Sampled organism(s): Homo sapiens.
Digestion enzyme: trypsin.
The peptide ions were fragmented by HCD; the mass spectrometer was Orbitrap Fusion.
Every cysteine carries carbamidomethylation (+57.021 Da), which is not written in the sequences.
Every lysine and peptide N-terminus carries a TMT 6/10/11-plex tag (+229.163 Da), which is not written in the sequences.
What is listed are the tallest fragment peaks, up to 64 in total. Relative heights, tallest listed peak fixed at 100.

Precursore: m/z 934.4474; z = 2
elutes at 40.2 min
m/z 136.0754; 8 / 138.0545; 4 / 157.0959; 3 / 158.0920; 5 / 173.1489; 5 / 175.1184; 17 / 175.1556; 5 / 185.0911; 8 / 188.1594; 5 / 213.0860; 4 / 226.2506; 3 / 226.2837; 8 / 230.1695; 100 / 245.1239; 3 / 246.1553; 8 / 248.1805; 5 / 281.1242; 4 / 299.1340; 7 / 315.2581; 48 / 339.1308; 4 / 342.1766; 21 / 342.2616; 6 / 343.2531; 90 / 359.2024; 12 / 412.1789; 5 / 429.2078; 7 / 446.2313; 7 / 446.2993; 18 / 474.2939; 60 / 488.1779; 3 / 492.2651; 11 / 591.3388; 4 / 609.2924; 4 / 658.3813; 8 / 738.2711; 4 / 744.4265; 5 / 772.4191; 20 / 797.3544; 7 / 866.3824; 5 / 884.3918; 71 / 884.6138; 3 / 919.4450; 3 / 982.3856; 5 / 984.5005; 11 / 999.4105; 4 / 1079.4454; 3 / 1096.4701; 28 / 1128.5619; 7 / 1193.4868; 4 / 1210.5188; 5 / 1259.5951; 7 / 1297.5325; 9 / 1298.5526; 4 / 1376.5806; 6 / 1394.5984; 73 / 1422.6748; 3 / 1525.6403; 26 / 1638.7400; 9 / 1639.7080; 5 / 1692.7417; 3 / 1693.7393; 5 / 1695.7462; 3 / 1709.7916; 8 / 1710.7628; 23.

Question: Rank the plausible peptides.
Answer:
1. LMPSNPDSGMYSPSR (0.99)

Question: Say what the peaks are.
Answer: 136.08 Imm-Y, 157.10 int PS-CO, 158.09 y1-NH3, 175.12 y1, 185.09 int PS, 213.09 int PD, 230.17 tag ion, 245.12 y2-NH3, 281.12 int PSN-H2O, 299.13 int PSN, 315.26 a1, 342.18 y3-NH3, 343.25 b1, 359.20 y3, 429.21 y4-NH3, 446.23 y4, 446.30 a2, 474.29 b2, 488.18 int PDSGM, 609.29 y5, 658.38 b4, 744.43 a5, 772.42 b5, 797.35 y7, 866.38 y8-H2O, 884.39 y8, 982.39 y9-NH3, 984.50 b7, 999.41 y9, 1079.45 y10-NH3, 1096.47 y10, 1128.56 b9, 1193.49 y11-NH3, 1210.52 y11, 1259.60 b10, 1297.53 y12, 1376.58 y13-H2O, 1394.60 y13, 1525.64 y14

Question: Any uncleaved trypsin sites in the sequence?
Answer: No.

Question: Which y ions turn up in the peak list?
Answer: y1, y3, y4, y5, y7, y8, y9, y10, y11, y12, y13 and y14.